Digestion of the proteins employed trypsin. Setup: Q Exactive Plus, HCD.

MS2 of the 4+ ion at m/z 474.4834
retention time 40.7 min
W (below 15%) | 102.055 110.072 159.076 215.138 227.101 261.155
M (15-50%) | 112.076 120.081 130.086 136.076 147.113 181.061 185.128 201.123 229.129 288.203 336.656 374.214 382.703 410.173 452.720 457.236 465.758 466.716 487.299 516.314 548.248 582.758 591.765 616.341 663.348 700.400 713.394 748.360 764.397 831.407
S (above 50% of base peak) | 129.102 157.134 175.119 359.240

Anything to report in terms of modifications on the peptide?
Yes (oxidation on M6).

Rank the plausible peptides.
RRDEDM(ox)LYSPELAQR (confidence 99%)

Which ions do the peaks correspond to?
mz,ion
102.055,imm(E)
136.076,imm(Y)
175.119,y1
336.656,b5(2+)
374.214,y3
410.173,b6(2+)
466.716,b7(2+)
487.299,y4
548.248,b8(2+)
582.758,b9-H2O(2+)
591.765,b9(2+)
616.341,y5
713.394,y6

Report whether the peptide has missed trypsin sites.
No cut occurred after R1 and R2, so the count is 2.